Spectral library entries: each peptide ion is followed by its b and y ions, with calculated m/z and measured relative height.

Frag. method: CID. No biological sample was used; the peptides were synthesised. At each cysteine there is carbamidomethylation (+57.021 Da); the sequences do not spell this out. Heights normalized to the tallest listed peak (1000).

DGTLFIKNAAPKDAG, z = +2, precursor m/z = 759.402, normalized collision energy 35
[274.103,50] [b3] [387.187,40] [b4] [390.198,70] [y4] [487.251,940] [y5]
[516.280,140] [b10++] [534.256,130] [b5] [558.288,170] [y6] [566.311,50] [y11++]
[622.854,100] [y12++] [628.854,60] [b12++] [629.325,270] [y7] [647.340,170] [b6]
[673.377,50] [y13++] [686.367,710] [b13++] [701.888,630] [y14++] [721.886,210] [b14++]
[743.368,150] [y8] [775.435,20] [b7] [871.463,330] [y9] [889.478,40] [b8]
[960.515,170] [b9] [984.547,220] [y10] [1031.552,1000] [b10] [1128.605,20] [b11]
[1131.616,200] [y11] [1244.700,20] [y12] [1256.700,30] [b12]

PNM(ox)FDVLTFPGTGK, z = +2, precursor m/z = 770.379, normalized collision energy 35
[305.182,40] [y3] [359.138,140] [b3] [362.203,50] [y4] [459.256,1000] [y5]
[460.266,130] [y9++] [506.207,110] [b4] [591.314,10] [y11++] [606.325,530] [y6]
[621.234,390] [b5] [664.831,30] [y12++] [707.372,630] [y7] [720.302,230] [b6]
[721.853,160] [y13++] [820.456,710] [y8] [833.386,220] [b7] [919.525,470] [y9]
[934.434,190] [b8] [1034.552,350] [y10] [1081.502,260] [b9] [1178.555,10] [b10]
[1181.620,320] [y11] [1235.577,10] [b11] [1328.656,170] [y12] [1336.624,40] [b12]
[1393.646,30] [b13] [1442.698,20] [y13]

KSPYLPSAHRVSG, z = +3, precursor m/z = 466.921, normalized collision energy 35
[216.134,60] [b2] [262.140,10] [y3] [278.154,60] [y5++] [313.672,60] [y6++]
[343.697,20] [b6++] [357.188,10] [y7++] [405.714,430] [y8++] [418.241,90] [y4]
[476.250,40] [b4] [491.261,20] [b9++] [543.788,60] [y10++] [555.300,180] [y5]
[569.312,20] [b10++] [589.334,120] [b5] [592.315,1000] [y11++] [618.846,70] [b11++]
[626.337,190] [y6] [635.831,720] [y12++] [713.369,70] [y7] [773.419,10] [b7]
[810.422,330] [y8] [844.456,20] [b8] [923.506,30] [y9]

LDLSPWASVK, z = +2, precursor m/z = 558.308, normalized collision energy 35
[229.118,180] [b2] [246.181,10] [y2] [333.213,40] [y3] [342.202,100] [b3]
[344.195,80] [y6++] [387.711,10] [y7++] [404.250,30] [y4] [429.234,280] [b4]
[444.253,100] [y8++] [526.287,20] [b5] [590.330,20] [y5] [687.382,1000] [y6]
[774.414,590] [y7] [783.404,30] [b7] [870.436,20] [b8] [887.499,600] [y8]
[969.504,50] [b9] [1002.525,70] [y9]

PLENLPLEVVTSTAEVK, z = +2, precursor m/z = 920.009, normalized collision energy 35
[340.187,50] [b3] [446.261,10] [y4] [454.230,60] [b4] [547.309,20] [y5]
[567.314,230] [b5] [634.341,30] [y6] [636.856,20] [y12++] [664.366,10] [b6]
[735.388,80] [y7] [777.451,10] [b7] [834.457,100] [y8] [906.493,30] [b8]
[933.525,70] [y9] [1005.562,50] [b9] [1062.568,50] [y10] [1104.630,40] [b10]
[1175.652,30] [y11] [1205.678,20] [b11] [1272.705,1000] [y12] [1385.789,40] [y13]
[1499.832,50] [y14] [1593.837,10] [b15] [1628.874,30] [y15]